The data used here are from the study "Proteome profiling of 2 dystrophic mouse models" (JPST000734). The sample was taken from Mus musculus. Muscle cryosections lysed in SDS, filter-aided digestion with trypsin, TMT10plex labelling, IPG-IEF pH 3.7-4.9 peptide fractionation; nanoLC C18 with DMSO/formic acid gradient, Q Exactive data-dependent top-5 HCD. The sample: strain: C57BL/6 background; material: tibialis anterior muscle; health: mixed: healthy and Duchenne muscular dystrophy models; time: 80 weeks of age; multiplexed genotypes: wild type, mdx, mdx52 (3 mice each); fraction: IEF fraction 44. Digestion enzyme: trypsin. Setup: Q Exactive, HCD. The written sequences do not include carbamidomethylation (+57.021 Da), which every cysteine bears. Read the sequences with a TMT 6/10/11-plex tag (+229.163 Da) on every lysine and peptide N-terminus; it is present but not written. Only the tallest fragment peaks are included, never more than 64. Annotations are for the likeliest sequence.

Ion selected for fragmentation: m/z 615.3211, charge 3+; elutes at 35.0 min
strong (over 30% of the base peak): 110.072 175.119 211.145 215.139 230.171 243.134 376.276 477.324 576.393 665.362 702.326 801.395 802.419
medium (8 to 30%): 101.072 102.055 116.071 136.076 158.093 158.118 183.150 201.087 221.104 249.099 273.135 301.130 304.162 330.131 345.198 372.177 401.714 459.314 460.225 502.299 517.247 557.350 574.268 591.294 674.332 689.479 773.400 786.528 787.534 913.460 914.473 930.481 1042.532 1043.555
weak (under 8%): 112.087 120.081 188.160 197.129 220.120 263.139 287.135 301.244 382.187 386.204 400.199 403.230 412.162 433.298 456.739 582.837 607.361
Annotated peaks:
175.119 → y1
304.162 → y2
403.230 → y3
502.299 → y4
665.362 → y5
802.419 → y6
401.714 → y6^2
930.481 → y7
1043.555 → y8
345.198 → b1
460.225 → b2
517.247 → b3
574.268 → b4
702.326 → b5
801.395 → b6
914.473 → b7
1042.532 → b8
158.093 → y1-17
287.135 → y2-17
386.204 → y3-17
913.460 → y7-17
456.739 → y7-18^2
674.332 → a5
773.400 → a6
263.139 → internal-YV
273.135 → internal-HY-28
301.130 → internal-HY
400.199 → internal-HYV
101.072 → immonium Q
102.055 → immonium E
110.072 → immonium H
112.087 → immonium R-17
136.076 → immonium Y
230.171 → tag ion
Leading candidate: DN[Deamidated]GGQVIQHYVVER
Estimated confidence: 99%
Mods: deamidation on N2
Formula: C77[13C]4H127N22[15N]O26
Precursor mass error: -0.7 ppm
Explained intensity: 58%
Cleavages seen: 13 of 13
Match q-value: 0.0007
From protein: Immunoglobulin-like and fibronectin type III domain-containing protein 1 (Igfn1, Q3KNY0)
Location: 2268-2281
Organism: Mus musculus
Residues whose order the peaks leave open: none